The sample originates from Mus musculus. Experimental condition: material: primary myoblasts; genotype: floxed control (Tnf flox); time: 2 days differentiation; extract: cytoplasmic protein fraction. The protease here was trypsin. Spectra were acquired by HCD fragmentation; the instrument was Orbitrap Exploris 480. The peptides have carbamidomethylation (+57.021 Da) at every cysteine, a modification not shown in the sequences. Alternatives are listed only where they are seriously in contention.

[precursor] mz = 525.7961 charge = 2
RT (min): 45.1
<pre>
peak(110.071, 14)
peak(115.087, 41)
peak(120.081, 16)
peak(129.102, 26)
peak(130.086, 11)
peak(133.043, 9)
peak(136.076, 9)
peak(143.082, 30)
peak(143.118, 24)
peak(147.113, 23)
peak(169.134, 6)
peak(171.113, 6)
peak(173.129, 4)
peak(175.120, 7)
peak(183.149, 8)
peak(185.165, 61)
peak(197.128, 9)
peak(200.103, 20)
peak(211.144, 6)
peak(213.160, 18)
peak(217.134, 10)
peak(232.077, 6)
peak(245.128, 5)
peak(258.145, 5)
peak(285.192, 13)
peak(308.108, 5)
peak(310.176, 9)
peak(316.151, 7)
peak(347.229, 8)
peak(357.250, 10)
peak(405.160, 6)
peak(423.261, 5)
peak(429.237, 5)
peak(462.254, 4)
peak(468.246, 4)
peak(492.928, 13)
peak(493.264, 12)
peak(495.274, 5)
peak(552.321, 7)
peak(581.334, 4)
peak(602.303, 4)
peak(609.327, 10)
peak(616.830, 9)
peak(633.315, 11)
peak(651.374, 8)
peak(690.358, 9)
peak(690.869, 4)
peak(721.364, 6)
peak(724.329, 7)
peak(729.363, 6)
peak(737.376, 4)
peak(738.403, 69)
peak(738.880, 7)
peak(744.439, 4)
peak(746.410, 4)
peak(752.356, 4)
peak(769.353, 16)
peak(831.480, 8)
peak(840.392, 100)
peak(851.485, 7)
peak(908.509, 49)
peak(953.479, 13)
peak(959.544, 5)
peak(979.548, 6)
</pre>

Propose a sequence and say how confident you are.
AAGISVELYK
Confidence: almost certain

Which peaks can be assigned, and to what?
147.113 y1 | 310.176 y2 | 423.261 y3 | 651.374 y5 | 738.403 y6 | 851.485 y7 | 908.509 y8 | 979.548 y9 | 143.082 b2 | 200.103 b3 | 129.102 y1-18 | 130.086 y1-17 | 115.087 a2 | 258.145 GIS internal | 316.151 SVE internal | 429.237 ISVE internal | 136.076 imm(Y)

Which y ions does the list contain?
y1, y2, y3, y5, y6, y7, y8 and y9.

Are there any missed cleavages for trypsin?
Missed sites: 0.

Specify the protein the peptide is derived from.
Retinoid-inducible serine carboxypeptidase (Scpep1, Q920A5), residues 173 to 182.